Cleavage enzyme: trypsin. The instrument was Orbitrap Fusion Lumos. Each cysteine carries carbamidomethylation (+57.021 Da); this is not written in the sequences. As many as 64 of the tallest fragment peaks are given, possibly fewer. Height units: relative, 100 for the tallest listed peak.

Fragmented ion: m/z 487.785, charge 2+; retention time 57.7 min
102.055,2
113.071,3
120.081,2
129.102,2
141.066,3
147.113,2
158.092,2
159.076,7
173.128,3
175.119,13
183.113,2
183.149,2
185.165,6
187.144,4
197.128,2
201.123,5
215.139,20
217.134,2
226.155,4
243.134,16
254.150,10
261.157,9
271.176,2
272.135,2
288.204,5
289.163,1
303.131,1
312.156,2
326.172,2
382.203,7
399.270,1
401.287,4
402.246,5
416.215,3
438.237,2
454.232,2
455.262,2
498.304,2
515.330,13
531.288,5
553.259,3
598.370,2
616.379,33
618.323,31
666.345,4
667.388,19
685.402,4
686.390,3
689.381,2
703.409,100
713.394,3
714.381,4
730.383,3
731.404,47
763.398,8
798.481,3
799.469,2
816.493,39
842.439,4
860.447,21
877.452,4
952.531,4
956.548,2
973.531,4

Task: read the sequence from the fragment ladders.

Precursor record: m/z 487.785 | charge 2+ | neutral mass 973.555 Da.

y ladder, read from the C-terminal end, beginning with water plus a proton (19.018):
y1 175.119: +156.101 = R
y2 288.204: +113.085 = L/I
y3 401.287: +113.083 = L/I
y4 515.330: +114.043 = N
y5 616.379: +101.049 = T
y6 703.409: +87.030 = S
y7 816.493: +113.084 = L/I
Delta mass, final y ion to intact peptide (MH+): 158.07 = possibly A + S, or G + T (order not shown)

Putting the steps together: [158.07]LSTNLLR. This is not a full sequence. L is written for L/I.

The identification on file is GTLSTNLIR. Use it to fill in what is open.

158.07 = GT (calculated 158.069)
Total: 973.556 Da calculated, 973.555 Da from the precursor.

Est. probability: 0.99
Ion assignments:
703.409,y(6)
816.493,y(7)
616.379,y(5)
215.139,int. TL
175.119,y(1)
515.330,y(4)
254.150,b(3)-H2O
159.076,b(2)
201.123,int. LS
288.204,y(2)
187.144,int. TL-CO
685.402,y(6)-H2O
401.287,y(3)
416.215,int. LSTN
141.066,b(2)-H2O
173.128,int. LS-CO
798.481,y(7)-H2O
498.304,y(4)-NH3
271.176,y(2)-NH3
598.370,y(5)-H2O
197.128,int. TL-H2O
158.092,y(1)-NH3
183.113,int. LS-H2O
799.469,y(7)-NH3
303.131,int. STN
Apparently also in the isolation window: IEISELNR (2+, m/z 487.27): b(2) 243.134, y(2) 289.163, y(3) 402.246, y(4) 531.288, y(5) 618.323, y(6) 731.404, y(7) 860.447